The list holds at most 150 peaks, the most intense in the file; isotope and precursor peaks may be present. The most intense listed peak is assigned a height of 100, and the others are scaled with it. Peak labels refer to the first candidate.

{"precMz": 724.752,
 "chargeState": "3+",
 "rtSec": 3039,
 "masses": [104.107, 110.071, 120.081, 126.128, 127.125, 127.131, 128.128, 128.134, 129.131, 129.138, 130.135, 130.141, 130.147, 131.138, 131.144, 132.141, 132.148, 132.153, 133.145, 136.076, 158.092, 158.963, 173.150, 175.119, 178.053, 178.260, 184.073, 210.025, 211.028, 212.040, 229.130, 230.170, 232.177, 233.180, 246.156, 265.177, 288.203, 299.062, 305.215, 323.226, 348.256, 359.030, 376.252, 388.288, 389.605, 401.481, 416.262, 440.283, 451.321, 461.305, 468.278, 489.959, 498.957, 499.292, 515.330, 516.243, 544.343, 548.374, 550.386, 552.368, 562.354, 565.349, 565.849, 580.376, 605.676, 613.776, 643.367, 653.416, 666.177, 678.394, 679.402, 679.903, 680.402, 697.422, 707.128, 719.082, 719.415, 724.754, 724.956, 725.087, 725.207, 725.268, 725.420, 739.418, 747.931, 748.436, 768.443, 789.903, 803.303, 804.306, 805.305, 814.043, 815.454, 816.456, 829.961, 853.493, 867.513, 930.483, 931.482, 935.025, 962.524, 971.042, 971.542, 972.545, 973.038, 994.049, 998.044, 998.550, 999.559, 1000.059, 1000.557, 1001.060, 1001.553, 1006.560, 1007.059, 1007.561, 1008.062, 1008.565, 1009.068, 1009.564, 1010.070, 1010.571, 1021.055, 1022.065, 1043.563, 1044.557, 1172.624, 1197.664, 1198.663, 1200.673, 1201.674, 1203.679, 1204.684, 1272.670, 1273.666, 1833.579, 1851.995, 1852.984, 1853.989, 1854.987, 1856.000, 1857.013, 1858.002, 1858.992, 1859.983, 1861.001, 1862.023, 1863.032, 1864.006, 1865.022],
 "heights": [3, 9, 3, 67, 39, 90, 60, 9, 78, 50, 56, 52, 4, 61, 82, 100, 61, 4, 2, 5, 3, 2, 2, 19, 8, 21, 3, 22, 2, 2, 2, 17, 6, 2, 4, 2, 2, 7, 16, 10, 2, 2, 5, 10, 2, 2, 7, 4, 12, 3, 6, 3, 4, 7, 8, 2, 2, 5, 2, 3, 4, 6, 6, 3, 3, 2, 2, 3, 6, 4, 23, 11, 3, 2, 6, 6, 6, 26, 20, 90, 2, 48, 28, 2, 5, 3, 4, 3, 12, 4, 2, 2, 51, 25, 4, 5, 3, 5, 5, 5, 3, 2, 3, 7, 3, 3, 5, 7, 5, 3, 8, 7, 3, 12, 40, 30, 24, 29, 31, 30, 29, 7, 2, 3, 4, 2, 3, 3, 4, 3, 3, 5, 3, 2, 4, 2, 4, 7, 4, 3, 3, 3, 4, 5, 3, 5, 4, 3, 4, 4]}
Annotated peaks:
175.119,y1 +R
246.156,y2 +A
416.262,y4 +GI
515.330,y5 +V
678.394,y6 +Y
815.454,y7 +H
930.483,y8 +D
1043.563,y9 +I
1272.670,y11 +TQ
468.278,b1 +[+304.2071]-Y
565.349,b4^2+ +K[+304.2071]TQ
679.402,b6^2+ +ID
747.931,b7^2+ +H
158.092,y1-NH3
229.130,y2-NH3
739.418,b7-NH3^2+
440.283,a1
719.082,prec-NH3^3+
724.754,prec^3+
110.071,H immonium
136.076,Y immonium
305.215,intact tag
126.128,reporter ion
127.125,reporter ion
127.131,reporter ion
128.128,reporter ion
128.134,reporter ion
129.131,reporter ion
129.138,reporter ion
130.135,reporter ion
130.141,reporter ion
130.147,reporter ion
131.138,reporter ion
131.144,reporter ion
132.141,reporter ion
132.148,reporter ion
132.153,reporter ion
133.145,reporter ion
565.849,b4^2+ 13C
679.903,b6^2+ 13C
680.402,b6^2+ 13C2
719.415,prec-NH3^3+ 13C
748.436,b7^2+ 13C
816.456,y7 13C
931.482,y8 13C
Hits:
1) [+304.2071]-YK[+304.2071]TQIDHYVGIAR, 99%
Mods: a TMTpro tag on the N-terminus and a TMTpro tag on K2; Molecular formula: C87[13C]14H160N22[15N]4O26; Calculated mass: 2171.2348 Da; Explained intensity: 57%; Bond coverage: 10 of 12; Organism: Mus musculus; Measured neutral mass: 2171.234 Da; Order taken from the database: T3-Q4, G10-I11

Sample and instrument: The sample material stems from Mus musculus. Sample conditions: material: heart. Proteins were digested with trypsin. Note that the data were acquired on Orbitrap Fusion Lumos with HCD fragmentation.